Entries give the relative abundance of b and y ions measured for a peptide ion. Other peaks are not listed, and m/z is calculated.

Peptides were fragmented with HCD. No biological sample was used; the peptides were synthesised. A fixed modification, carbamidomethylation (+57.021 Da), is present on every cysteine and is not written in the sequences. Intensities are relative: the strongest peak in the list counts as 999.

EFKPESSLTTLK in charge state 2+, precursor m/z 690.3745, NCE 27
(1103.631, 36) = y10
(975.536, 999) = y9
(878.483, 71) = y8
(749.440, 36) = y7
(625.853, 83) = y11²⁺
(552.319, 285) = y10²⁺
(488.271, 59) = y9²⁺
(462.292, 24) = y4
(405.213, 36) = b3
(361.245, 24) = y3
(277.118, 36) = b2
(260.197, 24) = y2
(147.113, 36) = y1

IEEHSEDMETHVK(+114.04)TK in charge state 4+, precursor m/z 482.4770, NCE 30
(956.516, 50) = y7
(827.473, 120) = y6
(778.362, 180) = y12²⁺
(726.426, 190) = y5
(709.833, 559) = y11²⁺
(666.317, 160) = y10²⁺
(605.272, 999) = y14³⁺
(601.795, 210) = y9²⁺
(594.265, 100) = b14³⁺
(589.367, 500) = y4
(562.258, 240) = y13³⁺
(544.282, 260) = y8²⁺
(519.244, 559) = y12³⁺
(509.235, 30) = b4
(490.298, 370) = y3
(478.762, 50) = y7²⁺
(414.240, 340) = y6²⁺
(363.716, 250) = y5²⁺
(255.121, 40) = b4²⁺
(248.160, 110) = y2
(243.134, 90) = b2
(197.127, 20) = y4³⁺
(147.113, 120) = y1

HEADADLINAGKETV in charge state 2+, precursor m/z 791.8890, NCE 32
(1445.712, 100) = y14
(1316.669, 170) = y13
(1245.632, 40) = y12
(1235.601, 40) = b12
(1130.605, 40) = y11
(1107.506, 190) = b11
(1059.568, 40) = y10
(1050.485, 200) = b10
(979.448, 190) = b9
(944.541, 50) = y9
(865.405, 420) = b8
(831.457, 80) = y8
(752.321, 589) = b7
(733.350, 170) = b14²⁺
(718.373, 230) = y7
(682.826, 480) = b13²⁺
(639.237, 440) = b6
(618.304, 20) = b12²⁺
(604.330, 140) = y6
(554.257, 20) = b11²⁺
(533.293, 210) = y5
(525.746, 50) = b10²⁺
(524.210, 120) = b5
(490.228, 30) = b9²⁺
(476.271, 170) = y4
(453.173, 230) = b4
(433.206, 90) = b8²⁺
(376.664, 30) = b7²⁺
(348.177, 20) = y3
(338.146, 130) = b3
(267.109, 999) = b2
(219.134, 70) = y2
(118.086, 40) = y1
(110.071, 689) = Imm-H

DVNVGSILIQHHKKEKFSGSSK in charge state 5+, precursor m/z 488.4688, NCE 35
(1125.626, 70) = y10
(997.531, 200) = y9
(934.031, 90) = y16²⁺
(877.489, 679) = y15²⁺
(869.436, 190) = y8
(820.947, 659) = y14²⁺
(764.405, 370) = y13²⁺
(740.394, 150) = y7
(700.376, 559) = y12²⁺
(671.041, 609) = y18³⁺
(652.034, 140) = y17³⁺
(631.846, 509) = y11²⁺
(623.023, 310) = y16³⁺
(612.299, 360) = y6
(585.328, 999) = y15³⁺
(572.267, 80) = b6
(563.317, 150) = y10²⁺
(547.634, 689) = y14³⁺
(509.939, 80) = y13³⁺
(499.269, 170) = y9²⁺
(485.235, 50) = b5
(467.253, 140) = y12³⁺
(465.230, 290) = y5
(428.214, 90) = b4
(378.198, 120) = y4
(329.146, 370) = b3
(321.177, 40) = y3
(234.145, 150) = y2
(215.103, 430) = b2
(147.113, 420) = y1

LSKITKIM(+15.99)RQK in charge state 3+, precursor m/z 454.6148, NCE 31
(1033.619, 30) = y8
(920.535, 90) = y7
(819.487, 50) = y6
(691.392, 120) = y5
(671.445, 30) = b6
(624.876, 999) = y10²⁺
(608.366, 40) = b10²⁺
(581.360, 599) = y9²⁺
(578.308, 80) = y4
(517.313, 739) = y8²⁺
(460.771, 270) = y7²⁺
(442.302, 60) = b4
(431.272, 20) = y3
(410.247, 80) = y6²⁺
(392.768, 20) = b7²⁺
(346.200, 40) = y5²⁺
(329.218, 100) = b3
(275.171, 20) = y2
(201.123, 130) = b2
(147.113, 130) = y1

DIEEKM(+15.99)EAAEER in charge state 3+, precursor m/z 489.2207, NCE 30
(891.376, 98) = b7
(851.356, 295) = y7
(704.321, 591) = y6
(619.272, 985) = y10²⁺
(575.278, 436) = y5
(554.751, 169) = y9²⁺
(504.241, 999) = y4
(490.229, 478) = y8²⁺
(433.204, 324) = y3
(304.162, 436) = y2
(229.118, 422) = b2
(175.119, 549) = y1

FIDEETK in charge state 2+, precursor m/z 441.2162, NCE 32
(734.357, 340) = y6
(621.273, 999) = y5
(506.246, 160) = y4
(377.203, 90) = y3
(261.160, 70) = b2
(248.160, 430) = y2
(147.113, 629) = y1

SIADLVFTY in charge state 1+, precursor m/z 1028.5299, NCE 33
(746.408, 10) = b7
(599.340, 80) = b6
(500.271, 410) = b5
(430.197, 30) = y3
(387.187, 999) = b4
(283.129, 140) = y2
(272.160, 170) = b3
(201.123, 460) = b2
(182.081, 30) = y1

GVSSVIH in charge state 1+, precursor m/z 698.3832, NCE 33
(543.314, 50) = b6
(542.293, 100) = y5
(455.261, 70) = y4
(430.230, 200) = b5
(368.229, 80) = y3
(331.161, 190) = b4
(269.161, 779) = y2
(244.129, 90) = b3
(157.097, 110) = b2
(156.077, 999) = y1

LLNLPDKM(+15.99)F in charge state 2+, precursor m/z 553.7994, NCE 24
(993.507, 50) = y8
(941.512, 110) = b8
(880.423, 500) = y7
(794.477, 70) = b7
(766.380, 160) = y6
(653.296, 999) = y5
(556.244, 20) = y4
(497.257, 30) = y8²⁺
(471.260, 50) = b8²⁺
(454.302, 180) = b4
(441.217, 40) = y3
(440.715, 30) = y7²⁺
(341.218, 460) = b3
(327.152, 10) = y5²⁺
(313.122, 30) = y2
(227.175, 240) = b2
(166.086, 90) = y1

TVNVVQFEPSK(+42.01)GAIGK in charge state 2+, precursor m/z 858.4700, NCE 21
(1512.806, 160) = b14
(1401.774, 70) = y13
(1302.705, 669) = y12
(1271.663, 50) = b11
(1203.637, 999) = y11
(1075.578, 859) = y10
(928.510, 519) = y9
(917.473, 370) = b8
(799.467, 949) = y8
(788.430, 220) = b7
(758.412, 420) = y14²⁺
(651.856, 40) = y12²⁺
(641.362, 200) = b6
(615.382, 40) = y6
(513.303, 480) = b5
(445.277, 150) = y5
(414.235, 759) = b4
(317.218, 60) = y3
(315.166, 330) = b3
(204.134, 250) = y2
(201.123, 30) = b2